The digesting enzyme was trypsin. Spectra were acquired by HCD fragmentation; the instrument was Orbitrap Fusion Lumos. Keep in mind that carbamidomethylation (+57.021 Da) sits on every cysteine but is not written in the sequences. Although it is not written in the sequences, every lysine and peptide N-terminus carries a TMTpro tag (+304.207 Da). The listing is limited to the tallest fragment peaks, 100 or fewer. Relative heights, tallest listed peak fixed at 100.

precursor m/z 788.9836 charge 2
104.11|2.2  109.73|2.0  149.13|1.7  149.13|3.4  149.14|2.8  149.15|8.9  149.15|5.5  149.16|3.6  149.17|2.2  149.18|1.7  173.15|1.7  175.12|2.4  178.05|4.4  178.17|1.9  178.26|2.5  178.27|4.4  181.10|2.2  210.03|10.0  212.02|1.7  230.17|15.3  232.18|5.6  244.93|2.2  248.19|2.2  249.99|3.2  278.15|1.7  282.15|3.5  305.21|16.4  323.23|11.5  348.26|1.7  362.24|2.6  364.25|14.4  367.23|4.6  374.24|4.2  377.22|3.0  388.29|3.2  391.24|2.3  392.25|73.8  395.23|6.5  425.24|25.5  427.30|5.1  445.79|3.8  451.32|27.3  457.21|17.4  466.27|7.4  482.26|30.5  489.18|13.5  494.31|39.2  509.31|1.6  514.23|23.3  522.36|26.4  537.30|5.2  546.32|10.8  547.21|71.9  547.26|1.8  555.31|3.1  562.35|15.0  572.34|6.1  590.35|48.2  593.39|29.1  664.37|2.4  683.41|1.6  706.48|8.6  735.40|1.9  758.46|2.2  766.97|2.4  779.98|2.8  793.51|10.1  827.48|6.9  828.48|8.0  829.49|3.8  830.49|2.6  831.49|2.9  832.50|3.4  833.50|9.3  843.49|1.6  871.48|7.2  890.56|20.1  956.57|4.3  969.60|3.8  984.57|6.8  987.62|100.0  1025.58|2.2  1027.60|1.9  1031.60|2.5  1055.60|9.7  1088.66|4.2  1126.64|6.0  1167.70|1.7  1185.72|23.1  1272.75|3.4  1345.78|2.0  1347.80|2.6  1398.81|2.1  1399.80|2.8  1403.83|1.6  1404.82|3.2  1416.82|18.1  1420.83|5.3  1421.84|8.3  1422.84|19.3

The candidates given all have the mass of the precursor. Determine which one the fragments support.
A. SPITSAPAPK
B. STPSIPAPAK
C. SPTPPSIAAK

Which one? C, SPTPPSIAAK. Ion matches (b and y): 5 for A, 9 for B and 17 for C.

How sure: near certain, 99%
Ion assignments: [(282.15, "internal-PPS"), (305.21, "cleaved tag"), (364.25, "a1"), (392.25, "b1"), (395.23, "internal-PPSI"), (445.79, "y6^2"), (451.32, "y1"), (466.27, "internal-PPSIA"), (494.31, "y7^2"), (522.36, "y2"), (537.30, "internal-PPSIAA"), (562.35, "a3"), (572.34, "b3-18"), (590.35, "b3"), (593.39, "y3"), (706.48, "y4"), (779.98, "p-18^2"), (793.51, "y5"), (843.49, "a6"), (871.48, "b6"), (890.56, "y6"), (956.57, "a7"), (969.60, "y7-18"), (984.57, "b7"), (987.62, "y7"), (1055.60, "b8"), (1088.66, "y8"), (1126.64, "b9"), (1167.70, "y9-18"), (1185.72, "y9")]